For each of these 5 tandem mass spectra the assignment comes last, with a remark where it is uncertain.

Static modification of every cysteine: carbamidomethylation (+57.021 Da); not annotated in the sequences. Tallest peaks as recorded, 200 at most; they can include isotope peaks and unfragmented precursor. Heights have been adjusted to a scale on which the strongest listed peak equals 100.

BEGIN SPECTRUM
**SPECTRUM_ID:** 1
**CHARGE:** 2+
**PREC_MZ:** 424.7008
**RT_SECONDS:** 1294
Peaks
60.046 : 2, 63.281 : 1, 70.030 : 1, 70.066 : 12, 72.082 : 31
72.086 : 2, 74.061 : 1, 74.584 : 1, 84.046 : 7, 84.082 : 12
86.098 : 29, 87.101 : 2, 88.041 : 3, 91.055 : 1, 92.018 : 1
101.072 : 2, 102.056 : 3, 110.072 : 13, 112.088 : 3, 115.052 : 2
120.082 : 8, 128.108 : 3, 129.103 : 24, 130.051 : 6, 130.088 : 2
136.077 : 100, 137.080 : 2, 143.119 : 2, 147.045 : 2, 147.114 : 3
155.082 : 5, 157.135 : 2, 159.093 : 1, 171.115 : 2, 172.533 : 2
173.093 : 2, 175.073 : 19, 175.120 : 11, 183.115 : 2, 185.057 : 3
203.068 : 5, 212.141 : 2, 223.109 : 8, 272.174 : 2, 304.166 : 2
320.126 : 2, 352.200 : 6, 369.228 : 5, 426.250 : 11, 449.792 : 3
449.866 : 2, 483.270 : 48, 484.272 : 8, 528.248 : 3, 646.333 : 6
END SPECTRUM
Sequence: DSYGGPPR
Confidence: confident
Precursor error: +5.4 ppm
Peak assignments:
ion	m/z
imm(Y)	136.077
y5	483.270
a2	175.073
imm(P)	70.066
y1	175.120
y5 iso1	484.272
y6	646.333
y3-NH3	352.200
b2	203.068
y3	369.228
int(GP)	155.082
a1	88.041
b2-H2O	185.057
imm(R-NH3)	112.088
int(GG)	115.052
y2	272.174
imm(Y) iso1	137.080
imm(S)	60.046

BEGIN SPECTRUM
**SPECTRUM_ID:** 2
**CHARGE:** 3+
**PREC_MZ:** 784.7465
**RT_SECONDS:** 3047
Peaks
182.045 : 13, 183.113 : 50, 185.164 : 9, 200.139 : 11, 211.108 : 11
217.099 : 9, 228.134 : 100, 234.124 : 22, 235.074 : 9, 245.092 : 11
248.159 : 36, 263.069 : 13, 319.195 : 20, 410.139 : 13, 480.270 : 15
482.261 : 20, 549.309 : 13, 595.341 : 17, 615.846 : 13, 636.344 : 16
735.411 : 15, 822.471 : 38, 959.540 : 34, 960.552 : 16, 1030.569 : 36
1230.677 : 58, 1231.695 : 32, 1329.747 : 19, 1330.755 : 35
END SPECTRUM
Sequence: INFDM[+15.9949]SSLVVSLAHGAVIYATK
Confidence: probable
Precursor error: -0.8 ppm
Peak assignments:
ion	m/z
b2	228.134
y12	1230.677
y8	822.471
y10	1030.569
y2	248.159
y9	959.540
y3	319.195
y4	482.261
y13	1329.747
y5	595.341
y9 iso1	960.552
y9++	480.270
y12++	615.846
int(FDM[+15.9949])	410.139
int(DM[+15.9949])	263.069
a2	200.139
b2-NH3	211.108
int(M[+15.9949]S)	235.074

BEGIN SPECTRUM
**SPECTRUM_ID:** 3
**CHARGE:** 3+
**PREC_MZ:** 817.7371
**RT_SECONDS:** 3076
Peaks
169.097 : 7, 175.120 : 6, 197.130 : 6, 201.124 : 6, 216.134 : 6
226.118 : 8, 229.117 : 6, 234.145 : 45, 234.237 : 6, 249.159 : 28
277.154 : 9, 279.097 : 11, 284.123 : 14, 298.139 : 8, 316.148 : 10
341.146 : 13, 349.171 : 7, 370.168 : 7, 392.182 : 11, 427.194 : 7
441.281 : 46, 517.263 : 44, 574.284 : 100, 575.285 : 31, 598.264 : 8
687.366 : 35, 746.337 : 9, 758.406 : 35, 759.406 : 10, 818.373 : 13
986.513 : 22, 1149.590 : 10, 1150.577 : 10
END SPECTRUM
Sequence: YLDSLGNPSANGLYDLALGPADSK
Confidence: probable
Precursor error: -2.9 ppm
Peak assignments:
ion	m/z
y6	574.284
y2	234.145
y5	517.263
y7	687.366
y8	758.406
y6 iso1	575.285
a2	249.159
y10	986.513
int(PAD)	284.123
int(GPAD)	341.146
b3	392.182
int(YD)	279.097
y8 iso1	759.406
y11	1149.590
int(LDS)	316.148
b2	277.154
b7-NH3	746.337
int(GPA)	226.118
int(LDS-H2O)	298.139
int(PSANG)	427.194
y3	349.171
int(PA)	169.097
y2-H2O	216.134
int(SL)	201.124
int(LD)	229.117

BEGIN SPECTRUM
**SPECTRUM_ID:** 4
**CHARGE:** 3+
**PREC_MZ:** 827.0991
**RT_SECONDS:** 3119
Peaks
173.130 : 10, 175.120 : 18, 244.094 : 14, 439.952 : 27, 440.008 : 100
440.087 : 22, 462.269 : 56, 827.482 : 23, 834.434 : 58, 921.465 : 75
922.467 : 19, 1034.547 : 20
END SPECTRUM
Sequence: VNTVQFNEEATVILSGSIDSSIR
Confidence: possible
Peak assignments:
ion	m/z
y9	921.465
y8	834.434
y4	462.269
y10	1034.547
y9 iso1	922.467
y1	175.120
int(NE)	244.094

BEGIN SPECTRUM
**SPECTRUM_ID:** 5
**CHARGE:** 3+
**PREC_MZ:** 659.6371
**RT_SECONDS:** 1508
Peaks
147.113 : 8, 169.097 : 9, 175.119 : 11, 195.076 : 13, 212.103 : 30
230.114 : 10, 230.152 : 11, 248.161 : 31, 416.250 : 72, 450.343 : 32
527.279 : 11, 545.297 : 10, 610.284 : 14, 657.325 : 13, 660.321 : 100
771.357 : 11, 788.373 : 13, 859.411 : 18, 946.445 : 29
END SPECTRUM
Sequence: NPETSVTQSSSAQDEPATK
Confidence: probable
Precursor error: -3.8 ppm
Peak assignments:
ion	m/z
y4	416.250
y2	248.161
b2	212.103
y9	946.445
y8	859.411
b6-H2O	610.284
b2-NH3	195.076
y7	788.373
y7-NH3	771.357
y5-H2O	527.279
y2-H2O	230.152
y5	545.297
int(TQ)	230.114
int(PA)	169.097
y1	147.113

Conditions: This sample is of Homo sapiens origin. GFP immunoprecipitation (µMACS), SDS-PAGE, in-gel reduction, alkylation and trypsin digestion, C18 tip cleanup; EASY-nLC1000 with 50 cm C18 EASY-Spray column, 50 min gradient; Q Exactive, data-dependent Top10. Sample details: strain: Flp-In T-REx HEK293; material: cell lysate; genotype: stable expression of EGFP-CALCOCO1; treatment: bait: EGFP-CALCOCO1; extract: GFP immunoprecipitate. Enzyme: trypsin. MS/MS on Q Exactive, fragmentation by HCD.